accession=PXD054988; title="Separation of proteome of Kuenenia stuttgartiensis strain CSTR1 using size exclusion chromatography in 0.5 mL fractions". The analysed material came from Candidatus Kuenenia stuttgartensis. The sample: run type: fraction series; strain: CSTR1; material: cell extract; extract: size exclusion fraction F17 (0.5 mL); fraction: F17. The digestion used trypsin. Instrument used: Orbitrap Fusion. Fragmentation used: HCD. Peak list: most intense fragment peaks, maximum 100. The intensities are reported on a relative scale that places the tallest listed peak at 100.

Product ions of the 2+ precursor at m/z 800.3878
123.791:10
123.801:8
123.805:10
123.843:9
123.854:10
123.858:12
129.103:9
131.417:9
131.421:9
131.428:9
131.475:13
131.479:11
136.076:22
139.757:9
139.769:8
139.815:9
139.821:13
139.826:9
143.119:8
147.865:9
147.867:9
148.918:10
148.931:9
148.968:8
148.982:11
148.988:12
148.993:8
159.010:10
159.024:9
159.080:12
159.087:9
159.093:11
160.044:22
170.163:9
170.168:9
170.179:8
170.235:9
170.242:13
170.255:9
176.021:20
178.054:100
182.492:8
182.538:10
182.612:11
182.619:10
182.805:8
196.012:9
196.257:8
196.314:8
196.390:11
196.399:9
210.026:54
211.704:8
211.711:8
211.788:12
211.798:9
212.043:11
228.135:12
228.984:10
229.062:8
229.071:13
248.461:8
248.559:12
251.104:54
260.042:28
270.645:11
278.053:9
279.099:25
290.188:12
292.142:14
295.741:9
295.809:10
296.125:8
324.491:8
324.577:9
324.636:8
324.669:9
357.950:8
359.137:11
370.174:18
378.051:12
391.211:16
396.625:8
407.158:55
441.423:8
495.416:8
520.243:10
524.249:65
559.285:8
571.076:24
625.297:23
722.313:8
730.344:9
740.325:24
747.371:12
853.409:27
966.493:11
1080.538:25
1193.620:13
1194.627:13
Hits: {"DYQINLIDTPGHVD": "very strong, 99%"}
Modified residues: none
Elemental formula: C70H106N18O25
Calculated monoisotopic mass: 1598.7577 Da
Precursor error: +2.1 ppm
Intensity explained: 31%
Cleavages seen: 9 of 13
Protein match: Elongation factor G (fusA, Q1Q141)
Location: 70-83
Organism: Kuenenia stuttgartiensis
Peptide ends: one end was not made by the enzyme
Residues whose order the peaks leave open: D1-Y2, P10-G11, H12-D14
Fragment assignments: imm Y (136.08), a2 (251.10), b2 (279.10), internal PGH (292.14), y3 (370.17), internal PGHV (391.21), b3 (407.16), b4 (520.24), y5 (524.25), y6 (625.30), y7-18 (722.31), b6-17 (730.34), y7 (740.33), b6 (747.37), y8 (853.41), y9 (966.49), y10 (1080.54), y11 (1193.62), y11 M+1 (1194.63)